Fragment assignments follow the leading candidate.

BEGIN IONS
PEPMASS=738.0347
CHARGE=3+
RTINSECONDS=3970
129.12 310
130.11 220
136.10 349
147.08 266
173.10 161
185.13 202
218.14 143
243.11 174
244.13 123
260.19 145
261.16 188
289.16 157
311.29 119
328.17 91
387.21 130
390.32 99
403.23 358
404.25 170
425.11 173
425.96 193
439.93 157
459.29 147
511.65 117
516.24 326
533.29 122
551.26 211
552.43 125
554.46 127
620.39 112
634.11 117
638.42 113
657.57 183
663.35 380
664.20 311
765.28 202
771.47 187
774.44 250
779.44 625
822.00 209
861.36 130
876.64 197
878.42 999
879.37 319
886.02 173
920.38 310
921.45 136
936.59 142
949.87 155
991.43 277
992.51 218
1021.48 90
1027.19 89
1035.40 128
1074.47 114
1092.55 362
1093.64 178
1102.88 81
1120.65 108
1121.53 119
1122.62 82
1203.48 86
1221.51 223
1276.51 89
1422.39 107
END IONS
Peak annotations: y1 = 147.08 | y2 = 218.14 | y3 = 289.16 | y4 = 403.23 | y5 = 516.24 | y6 = 663.35 | y8 = 920.38 | y18++ = 1021.48 | b5 = 551.26 | b7 = 779.44 | b7++ = 390.32 | b8 = 878.42 | b8++ = 439.93 | b9 = 991.43 | b10 = 1120.65 | y1-H2O = 129.12 | y10-NH3 = 1074.47 | y15-H2O++ = 822.00 | b5-H2O = 533.29 | b8-NH3 = 861.36 | y14++ or y7-NH3 = 774.44 | b8 M+1 = 879.37 | y8 M+1 = 921.45 | b9 M+1 = 992.51
Best hit: LGEHNIDVLEGNEQFINAAK as its M+1 isotope
Confidence: 0.90
Close rivals: VVKLHSLAEHAEMCDFSPAK (0.05)
More than one peptide fits the precursor and some of the fragments.
Monoisotopic mass: 2210.0968 Da | Backbone bonds with an ion: 13 of 19 | Observed mass: 2211.082 Da (M+1 peak)

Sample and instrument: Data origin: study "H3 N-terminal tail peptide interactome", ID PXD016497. The sample originates from Xenopus laevis. Proteolytic enzyme: trypsin. For these measurements the instrument was Orbitrap Fusion and fragmentation was done by HCD. Fragments were measured at unit resolution, so match them within 0.5 m/z.